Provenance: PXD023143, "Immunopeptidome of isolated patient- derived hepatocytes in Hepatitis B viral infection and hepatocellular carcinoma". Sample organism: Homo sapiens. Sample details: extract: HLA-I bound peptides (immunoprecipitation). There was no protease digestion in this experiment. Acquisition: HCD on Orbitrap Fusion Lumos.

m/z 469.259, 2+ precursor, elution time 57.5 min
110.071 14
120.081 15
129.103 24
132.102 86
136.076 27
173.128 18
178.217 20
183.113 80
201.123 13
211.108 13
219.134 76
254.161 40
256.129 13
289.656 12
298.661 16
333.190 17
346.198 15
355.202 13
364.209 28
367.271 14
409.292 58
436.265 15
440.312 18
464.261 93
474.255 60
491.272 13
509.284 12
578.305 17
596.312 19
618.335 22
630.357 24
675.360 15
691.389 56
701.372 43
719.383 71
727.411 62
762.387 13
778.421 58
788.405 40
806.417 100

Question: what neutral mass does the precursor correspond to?
Take the m/z, subtract 1.00728, multiply what remains by 2, and you get 936.503 Da.

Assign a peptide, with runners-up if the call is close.
(-17.03)-QVPRPGTSL
Probability: 0.99

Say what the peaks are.
m/z 132.10: y1
m/z 183.11: a2
m/z 201.12: y2-H2O
m/z 211.11: b2
m/z 219.13: y2
m/z 254.16: int. PR
m/z 256.13: int. PGT
m/z 355.20: y7-H2O 2+
m/z 364.21: y7 2+
m/z 436.27: a4
m/z 464.26: b4
m/z 474.26: y5
m/z 509.28: int. PRPGT
m/z 596.31: int. PRPGTS
m/z 618.34: b6
m/z 630.36: y6
m/z 691.39: a7
m/z 701.37: b7-H2O
m/z 719.38: b7
m/z 727.41: y7
m/z 778.42: a8
m/z 788.41: b8-H2O
m/z 806.42: b8